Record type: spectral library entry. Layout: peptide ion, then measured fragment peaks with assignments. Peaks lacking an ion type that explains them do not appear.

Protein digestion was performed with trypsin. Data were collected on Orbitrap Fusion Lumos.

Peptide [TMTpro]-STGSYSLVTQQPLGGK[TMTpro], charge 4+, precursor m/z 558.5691
mz:136.075 ab:35 (Imm-Y)
mz:183.149 ab:9 (internal-PL-CO)
mz:201.123 ab:6 (internal-SL)
mz:211.144 ab:3 (internal-PL)
mz:230.113 ab:15 (internal-TQ)
mz:257.124 ab:7 (internal-QQ)
mz:305.214 ab:5 (tag ion)
mz:358.172 ab:13 (internal-TQQ)
mz:388.253 ab:10 (y5++)
mz:392.246 ab:6 (b1)
mz:451.319 ab:18 (y1)
mz:493.294 ab:7 (b2)
mz:508.341 ab:21 (y2)
mz:550.315 ab:19 (b3)
mz:565.362 ab:100 (y3)
mz:609.353 ab:7 (a4)
mz:619.336 ab:28 (b4-H2O)
mz:637.347 ab:54 (b4)
mz:678.447 ab:18 (y4)
mz:772.416 ab:6 (a5)
mz:775.499 ab:51 (y5)
mz:782.399 ab:4 (b5-H2O)
mz:800.409 ab:15 (b5)
mz:869.431 ab:35 (b6-H2O)
mz:886.530 ab:6 (y6-NH3)
mz:887.442 ab:24 (b6)
mz:903.560 ab:2 (y6)
mz:972.533 ab:1 (a7)
mz:973.535 ab:1 (a7 isotope)
mz:982.517 ab:5 (b7-H2O)
mz:1000.526 ab:12 (b7)
mz:1081.584 ab:1 (b8-H2O)
mz:1099.593 ab:5 (b8)
mz:1200.640 ab:1 (b9)
Match probability: 0.99